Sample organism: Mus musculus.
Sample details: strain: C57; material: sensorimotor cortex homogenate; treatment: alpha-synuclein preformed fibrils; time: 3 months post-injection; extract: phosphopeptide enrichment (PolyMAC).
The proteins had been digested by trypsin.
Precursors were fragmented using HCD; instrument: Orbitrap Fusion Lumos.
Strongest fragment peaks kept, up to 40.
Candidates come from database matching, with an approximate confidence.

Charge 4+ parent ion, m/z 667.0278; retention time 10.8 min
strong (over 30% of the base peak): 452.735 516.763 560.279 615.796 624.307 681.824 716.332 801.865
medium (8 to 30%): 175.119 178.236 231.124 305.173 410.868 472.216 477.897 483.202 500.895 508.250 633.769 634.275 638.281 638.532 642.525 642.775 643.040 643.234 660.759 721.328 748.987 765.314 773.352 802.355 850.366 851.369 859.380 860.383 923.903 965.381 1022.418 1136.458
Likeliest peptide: GKHPDGEEDGNS[Phospho]DQSQASEATGGRR, probability 90%
PTMs: phosphorylation on S12; Molecular formula: C99H158N37O48P; Mass error: +0.9 ppm; Cleavages seen: 11 of 24; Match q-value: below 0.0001; Observed mass: 2664.082 Da; Stretches of unproven order: G1-E7, A17-R24
Matched peaks: 175.119 (y1) | 305.173 (b3-H2O) | 452.735 (y9++) | 483.202 (b9++) | 508.250 (y10-NH3++) | 516.763 (y10++) | 560.279 (y11++) | 615.796 (y12-NH3++) | 624.307 (y12++) | 642.525 (parent-H3PO4++++) | 642.775 (parent-H3PO4++++ iso1) | 643.234 (b12-H2O++) | 660.759 (b13-H3PO4++) | 681.824 (y13++) | 716.332 (y14-H3PO4++) | 721.328 (b7) | 765.314 (y14++) | 773.352 (y15-H3PO4++) | 801.865 (y16-H3PO4++) | 850.366 (b8) | 859.380 (y17-H3PO4++) | 923.903 (y18-H3PO4++) | 965.381 (b9) | 1022.418 (b10) | 1136.458 (b11)